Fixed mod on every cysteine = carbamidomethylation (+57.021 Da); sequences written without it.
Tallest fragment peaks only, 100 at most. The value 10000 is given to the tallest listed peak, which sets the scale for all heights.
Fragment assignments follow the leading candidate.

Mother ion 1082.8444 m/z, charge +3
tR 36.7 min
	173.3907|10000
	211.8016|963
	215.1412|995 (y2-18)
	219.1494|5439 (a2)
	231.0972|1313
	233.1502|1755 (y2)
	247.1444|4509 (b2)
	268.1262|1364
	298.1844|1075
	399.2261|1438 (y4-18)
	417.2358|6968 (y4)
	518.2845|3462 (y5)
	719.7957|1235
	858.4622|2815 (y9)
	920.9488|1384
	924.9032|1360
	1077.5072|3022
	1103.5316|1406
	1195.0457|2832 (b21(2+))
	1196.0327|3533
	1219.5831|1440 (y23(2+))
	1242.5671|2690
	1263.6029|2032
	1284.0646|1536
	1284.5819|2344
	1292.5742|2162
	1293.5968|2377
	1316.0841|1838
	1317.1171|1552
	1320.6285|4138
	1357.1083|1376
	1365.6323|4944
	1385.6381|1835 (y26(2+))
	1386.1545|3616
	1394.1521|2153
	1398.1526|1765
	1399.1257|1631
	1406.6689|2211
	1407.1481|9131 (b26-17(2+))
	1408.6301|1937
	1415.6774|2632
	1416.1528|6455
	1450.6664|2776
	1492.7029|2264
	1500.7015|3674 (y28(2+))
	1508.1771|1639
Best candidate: FVTEMNSYAQSLGLHHTHYGDPSGVTPSTL
Certainty: toss-up, 60%

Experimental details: The specimen is from Ferrimicrobium acidiphilum DSM 19497. Sample details: run type: fraction series; strain: DSM 19497; material: cells; fraction: basic reverse phase fraction 03. The proteins had been digested by trypsin. Fragmentation: HCD; instrument: Orbitrap Fusion.